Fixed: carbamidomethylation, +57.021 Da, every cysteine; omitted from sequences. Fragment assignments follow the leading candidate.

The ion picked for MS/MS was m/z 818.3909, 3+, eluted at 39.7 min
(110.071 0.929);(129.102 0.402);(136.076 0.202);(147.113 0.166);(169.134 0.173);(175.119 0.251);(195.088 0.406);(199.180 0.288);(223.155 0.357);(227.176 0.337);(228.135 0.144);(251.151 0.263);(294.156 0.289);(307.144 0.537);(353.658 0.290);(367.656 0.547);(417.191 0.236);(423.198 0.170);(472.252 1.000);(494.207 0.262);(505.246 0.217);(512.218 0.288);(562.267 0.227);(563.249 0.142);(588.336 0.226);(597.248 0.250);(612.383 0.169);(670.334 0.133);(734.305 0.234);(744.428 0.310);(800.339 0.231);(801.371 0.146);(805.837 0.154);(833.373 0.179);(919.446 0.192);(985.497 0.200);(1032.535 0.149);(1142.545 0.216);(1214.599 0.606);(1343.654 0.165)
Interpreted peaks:
ion	m/z
imm H	110.071
y(1)-H2O+	129.102
imm Y	136.076
y(1)+	147.113
a(2)+	223.155
internal-GVA	228.135
b(2)+	251.151
b(6)++	367.656
b(7)++	417.191
y(5)+	588.336
b(5)+	597.248
b(6)+	734.305
y(7)+	744.428
b(13)++	805.837
b(7)+	833.373
Possible identities:
  HIDCAHVYQNENEVGVALQEK (fairly confident, 90%)
Error: +2.7 ppm
Intensity explained: 39%
Bonds covered: 8 of 20
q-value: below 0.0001
Protein match: Aldo-keto reductase family 1 member B1 (AKR1B1, P15122)
Residues: 42-62
Protein's organism: Oryctolagus cuniculus
Measured neutral mass: 2452.151 Da

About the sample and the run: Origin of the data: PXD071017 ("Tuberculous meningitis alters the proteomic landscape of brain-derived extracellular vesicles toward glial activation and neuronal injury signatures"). The sample comes from Oryctolagus cuniculus. Brain tissue EVs isolated by differential centrifugation and size exclusion chromatography; SDS solubilization, trypsin/LysC digestion, C18 desalting; nanoLC-MS/MS on Orbitrap Exploris 240, 110 min gradient, label-free. Conditions of this sample: material: brain-derived extracellular vesicles. Protease for the digest: trypsin. MS instrument: Orbitrap Exploris 240.